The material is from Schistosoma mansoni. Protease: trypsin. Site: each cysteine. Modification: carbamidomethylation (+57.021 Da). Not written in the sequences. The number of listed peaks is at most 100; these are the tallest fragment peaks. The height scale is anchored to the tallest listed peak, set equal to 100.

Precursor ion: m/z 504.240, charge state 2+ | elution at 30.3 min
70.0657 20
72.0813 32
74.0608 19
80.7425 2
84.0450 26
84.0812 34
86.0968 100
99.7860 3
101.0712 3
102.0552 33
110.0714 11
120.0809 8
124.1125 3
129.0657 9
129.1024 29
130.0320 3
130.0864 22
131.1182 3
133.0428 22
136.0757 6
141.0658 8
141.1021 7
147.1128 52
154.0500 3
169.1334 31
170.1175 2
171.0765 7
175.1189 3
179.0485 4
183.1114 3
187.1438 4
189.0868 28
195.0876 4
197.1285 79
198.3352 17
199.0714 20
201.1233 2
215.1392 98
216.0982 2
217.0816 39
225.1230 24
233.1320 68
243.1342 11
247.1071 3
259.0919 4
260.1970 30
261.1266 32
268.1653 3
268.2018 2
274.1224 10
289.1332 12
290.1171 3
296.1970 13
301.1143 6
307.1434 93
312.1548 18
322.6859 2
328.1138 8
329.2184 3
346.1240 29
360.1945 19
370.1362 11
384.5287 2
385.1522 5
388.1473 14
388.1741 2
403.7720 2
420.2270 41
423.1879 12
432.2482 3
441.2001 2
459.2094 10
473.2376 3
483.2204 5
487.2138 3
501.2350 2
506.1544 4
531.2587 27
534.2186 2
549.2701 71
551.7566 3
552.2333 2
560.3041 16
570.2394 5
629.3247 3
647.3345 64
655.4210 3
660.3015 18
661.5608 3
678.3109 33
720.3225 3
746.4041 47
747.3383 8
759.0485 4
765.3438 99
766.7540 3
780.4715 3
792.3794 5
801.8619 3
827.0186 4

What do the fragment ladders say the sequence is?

Precursor: m/z 504.240; charge: 2+; neutral mass: 1006.465 Da.

y ladder as read from the C-terminus, with water plus a proton (19.018) as the base:
y1 147.1128: +128.0950 = K
y2 307.1434: +160.0306 = C(+57.02)
y3 420.2270: +113.0836 = L/I
y4 549.2701: +129.0431 = E
y5 678.3109: +129.0408 = E
y6 765.3438: +87.0329 = S
Last y ion to whole peptide (MH+): 242.13 = maybe E + L/I, or K + N; order not shown

Reading from the N-terminal end, the b series starts at a proton (1.007):
b2 243.1342: +242.1269 = maybe E + L/I, or K + N; order not shown
b4 459.2094: +216.0752 = maybe D + T, or E + S; order not shown

Putting the steps together: (242.1269 Da)SEELCK. This is not a full sequence. L stands for leucine or isoleucine, which have the same mass.

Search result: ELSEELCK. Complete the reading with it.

242.1269 Da is EL, whose residues add up to 242.127.
Peptide mass: 1006.464 Da (calculated).

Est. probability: 0.99
Peak identities: 147.1128 y1 | 307.1434 y2 | 420.2270 y3 | 549.2701 y4 | 678.3109 y5 | 765.3438 y6 | 243.1342 b2 | 459.2094 b4 | 129.1024 y1-H2O | 130.0864 y1-NH3 | 289.1332 y2-H2O | 290.1171 y2-NH3 | 531.2587 y4-H2O | 660.3015 y5-H2O | 747.3383 y6-H2O | 225.1230 b2-H2O | 312.1548 b3-H2O | 441.2001 b4-H2O | 570.2394 b5-H2O | 102.0552 a1 | 215.1392 a2 | 183.1114 internal LS-H2O | 189.0868 internal SE-CO | 199.0714 internal SE-H2O | 201.1233 internal LS | 217.0816 internal SE | 259.0919 internal EE | 274.1224 internal LC | 328.1138 internal SEE-H2O | 346.1240 internal SEE | 84.0450 imm E-H2O | 84.0812 imm K-NH3 | 86.0968 imm L/I | 133.0428 imm C(cam)
Likely also present: M[+15.9949]LVSGAGDIK, 2+, precursor 503.77. Ions: 260.1970 y2 | 261.1266 b2 | 360.1945 b3 | 432.2482 y4 | 560.3041 y6 | 647.3345 y7 | 746.4041 y8